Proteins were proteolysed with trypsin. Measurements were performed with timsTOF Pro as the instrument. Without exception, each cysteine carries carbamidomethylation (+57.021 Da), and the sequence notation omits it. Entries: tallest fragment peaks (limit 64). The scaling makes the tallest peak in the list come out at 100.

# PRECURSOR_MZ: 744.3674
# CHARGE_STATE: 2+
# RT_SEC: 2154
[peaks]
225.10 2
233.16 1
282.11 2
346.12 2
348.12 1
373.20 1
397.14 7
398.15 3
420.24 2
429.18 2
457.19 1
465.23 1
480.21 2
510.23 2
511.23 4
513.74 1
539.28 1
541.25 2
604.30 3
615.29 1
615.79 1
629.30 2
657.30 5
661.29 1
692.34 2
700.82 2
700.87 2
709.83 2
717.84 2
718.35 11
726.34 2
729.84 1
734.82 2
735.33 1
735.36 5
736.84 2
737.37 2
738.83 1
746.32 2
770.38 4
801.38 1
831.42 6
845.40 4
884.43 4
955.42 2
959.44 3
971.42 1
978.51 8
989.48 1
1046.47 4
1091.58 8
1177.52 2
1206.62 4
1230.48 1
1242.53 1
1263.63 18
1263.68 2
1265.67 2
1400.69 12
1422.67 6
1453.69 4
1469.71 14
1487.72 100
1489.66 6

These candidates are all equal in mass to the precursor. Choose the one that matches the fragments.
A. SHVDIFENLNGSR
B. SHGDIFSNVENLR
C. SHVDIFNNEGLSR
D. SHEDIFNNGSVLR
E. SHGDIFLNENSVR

Which one? E, SHGDIFLNENSVR.

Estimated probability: 99%
Annotation: [(225.10, "b2"), (397.14, "b4"), (510.23, "b5"), (604.30, "y5"), (629.30, "a6"), (657.30, "b6"), (692.34, "y12-NH3²⁺"), (718.35, "y6"), (735.36, "prec-H2O²⁺"), (770.38, "b7"), (831.42, "y7"), (884.43, "b8"), (978.51, "y8"), (1091.58, "y9"), (1206.62, "y10"), (1263.63, "y11"), (1400.69, "y12"), (1487.72, "prec")]